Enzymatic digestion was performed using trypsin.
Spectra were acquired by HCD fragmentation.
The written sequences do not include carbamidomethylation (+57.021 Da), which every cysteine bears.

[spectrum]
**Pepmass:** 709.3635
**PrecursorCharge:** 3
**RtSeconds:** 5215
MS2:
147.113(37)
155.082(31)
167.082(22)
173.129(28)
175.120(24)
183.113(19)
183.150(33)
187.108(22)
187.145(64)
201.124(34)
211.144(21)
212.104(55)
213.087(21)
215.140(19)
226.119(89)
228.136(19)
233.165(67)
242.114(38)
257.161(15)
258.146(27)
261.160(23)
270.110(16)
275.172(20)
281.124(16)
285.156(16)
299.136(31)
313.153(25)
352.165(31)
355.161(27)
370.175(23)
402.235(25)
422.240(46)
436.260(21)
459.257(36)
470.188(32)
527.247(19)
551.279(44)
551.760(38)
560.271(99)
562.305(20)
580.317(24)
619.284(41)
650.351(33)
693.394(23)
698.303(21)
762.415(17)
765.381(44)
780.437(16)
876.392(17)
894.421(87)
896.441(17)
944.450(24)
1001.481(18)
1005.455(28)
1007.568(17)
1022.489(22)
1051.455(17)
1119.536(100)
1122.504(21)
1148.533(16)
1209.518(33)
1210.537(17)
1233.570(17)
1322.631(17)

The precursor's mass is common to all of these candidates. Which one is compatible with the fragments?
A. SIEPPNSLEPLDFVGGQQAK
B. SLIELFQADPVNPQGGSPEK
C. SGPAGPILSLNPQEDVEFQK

SGPAGPILSLNPQEDVEFQK, candidate C.

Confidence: almost certain
Matched peaks: y1 (147.113), internal-GP (155.082), internal-LS-CO (173.129), internal-LS-H2O (183.113), internal-PI-CO (183.150), internal-LS (201.124), internal-PI (211.144), internal-NP (212.104), internal-PQ (226.119), internal-LN (228.136), b3 (242.114), y2-H2O (257.161), y2-NH3 (258.146), y2 (275.172), a4 (285.156), b4 (313.153), b5-H2O (352.165), internal-PQE (355.161), b5 (370.175), y3 (422.240), internal-PQED (470.188), y4 (551.279), y9-NH3 2+ (551.760), y9 2+ (560.271), b7-H2O (562.305), b7 (580.317), y5 (650.351), b8 (693.394), internal-PQEDVE (698.303), b9-H2O (762.415), y6 (765.381), y7 (894.421), y8-NH3 (1005.455), y8 (1022.489), y9 (1119.536), y10 (1233.570)